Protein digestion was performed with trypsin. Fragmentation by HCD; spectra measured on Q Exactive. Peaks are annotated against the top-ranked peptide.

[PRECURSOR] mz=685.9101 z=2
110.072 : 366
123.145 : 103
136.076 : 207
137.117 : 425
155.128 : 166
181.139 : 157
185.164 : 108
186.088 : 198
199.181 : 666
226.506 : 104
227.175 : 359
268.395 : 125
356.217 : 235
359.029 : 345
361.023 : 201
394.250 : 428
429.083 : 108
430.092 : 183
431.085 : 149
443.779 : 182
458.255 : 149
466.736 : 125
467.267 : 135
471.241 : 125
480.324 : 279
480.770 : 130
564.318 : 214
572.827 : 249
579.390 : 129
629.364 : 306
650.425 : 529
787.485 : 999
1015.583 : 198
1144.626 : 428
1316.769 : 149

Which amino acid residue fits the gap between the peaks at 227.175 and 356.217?
The match is glutamate (E): gap 129.042, residue mass 129.043.

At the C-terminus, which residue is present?
R (arginine).

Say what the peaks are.
181.139 y1; 480.324 y4; 579.390 y5; 650.425 y6; 787.485 y7; 394.250 y7 2+; 443.779 y8 2+; 1015.583 y9; 1144.626 y10; 572.827 y10 2+; 629.364 y11 2+; 227.175 b2; 356.217 b3; 564.318 y10-NH3 2+; 199.181 a2; 471.241 int. IEEV; 110.072 imm. H

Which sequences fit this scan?
LIEEVHAVVTVR[Label:13C(6)], 0.99

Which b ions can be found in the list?
b2 and b3.

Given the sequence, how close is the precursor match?
Using the theoretical m/z of 685.9085, one obtains an error of +2.3 ppm.

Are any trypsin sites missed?
None present.